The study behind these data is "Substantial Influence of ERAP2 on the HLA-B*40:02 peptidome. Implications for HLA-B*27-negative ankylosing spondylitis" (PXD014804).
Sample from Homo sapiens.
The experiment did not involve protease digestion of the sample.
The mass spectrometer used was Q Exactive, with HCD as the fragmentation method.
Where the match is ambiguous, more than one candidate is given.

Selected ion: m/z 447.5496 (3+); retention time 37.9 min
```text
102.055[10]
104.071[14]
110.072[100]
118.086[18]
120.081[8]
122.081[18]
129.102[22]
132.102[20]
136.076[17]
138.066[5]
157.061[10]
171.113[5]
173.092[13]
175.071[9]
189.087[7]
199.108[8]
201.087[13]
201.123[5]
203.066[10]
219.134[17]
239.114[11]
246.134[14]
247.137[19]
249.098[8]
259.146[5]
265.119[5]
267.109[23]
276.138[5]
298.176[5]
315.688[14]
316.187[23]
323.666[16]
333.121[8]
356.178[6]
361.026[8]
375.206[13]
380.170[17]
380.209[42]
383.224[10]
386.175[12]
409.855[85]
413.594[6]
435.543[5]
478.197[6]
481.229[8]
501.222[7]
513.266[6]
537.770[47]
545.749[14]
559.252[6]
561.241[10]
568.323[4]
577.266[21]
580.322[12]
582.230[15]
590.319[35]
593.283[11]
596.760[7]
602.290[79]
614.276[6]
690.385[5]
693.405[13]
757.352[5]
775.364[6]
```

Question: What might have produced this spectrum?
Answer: HEWEERRDAL [confident, 99%]

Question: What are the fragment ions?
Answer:
Imm-H 110.072
y9++ 602.290
y8++ 537.770
y6++ 380.209
b2 267.109
y1 132.102
b4 582.230
y5++ 315.688
y9-H2O++ 593.283
a2 239.114
b8-NH3++ 561.241
Imm-E 102.055
b2-H2O 249.098
b9-NH3++ 596.760

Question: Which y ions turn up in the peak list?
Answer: y1, y5, y6, y8 and y9.

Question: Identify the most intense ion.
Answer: Identity of m/z 110.072: Imm-H - the immonium ion of histidine.

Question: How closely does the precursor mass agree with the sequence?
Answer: From the calculated m/z, 447.5496, an error of 0.0 ppm follows.